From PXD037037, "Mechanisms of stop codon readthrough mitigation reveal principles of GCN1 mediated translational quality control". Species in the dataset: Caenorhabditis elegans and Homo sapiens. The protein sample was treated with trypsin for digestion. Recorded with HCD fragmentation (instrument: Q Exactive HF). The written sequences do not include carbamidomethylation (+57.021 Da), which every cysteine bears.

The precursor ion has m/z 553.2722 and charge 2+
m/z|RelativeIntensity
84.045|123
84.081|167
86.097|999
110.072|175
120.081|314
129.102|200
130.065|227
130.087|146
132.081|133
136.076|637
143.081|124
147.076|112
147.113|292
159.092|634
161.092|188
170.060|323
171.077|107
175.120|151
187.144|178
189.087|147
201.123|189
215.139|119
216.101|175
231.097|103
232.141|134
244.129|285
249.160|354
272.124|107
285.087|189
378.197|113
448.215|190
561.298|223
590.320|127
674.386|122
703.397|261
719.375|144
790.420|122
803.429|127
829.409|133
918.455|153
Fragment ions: 147.11 y1 +K, 378.20 y4 +SGS, 719.38 y7 +PMI, 790.42 y8 +A, 129.10 y1-H2O, 130.09 y1-NH3, 84.05 imm(E-H2O), 84.08 imm(K-NH3), 86.10 imm(L/I), 159.09 imm(W)
Matches:
- WEAPMISGSK (0.90)
PTMs: none
Formula: C49H76N12O15S
Matched intensity: 34%
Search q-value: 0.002
From protein: Neuroglian (sax-7, Q53U87)
Location: 479-488
Residues the ladder does not order: W1-E2, P4-I6, S7-S9
Probable second peptide in the scan: WDELLSEGR [z=2] - 175.12 y1, 232.14 y2, 448.22 y4, 561.30 y5, 674.39 y6, 803.43 y7, 918.46 y8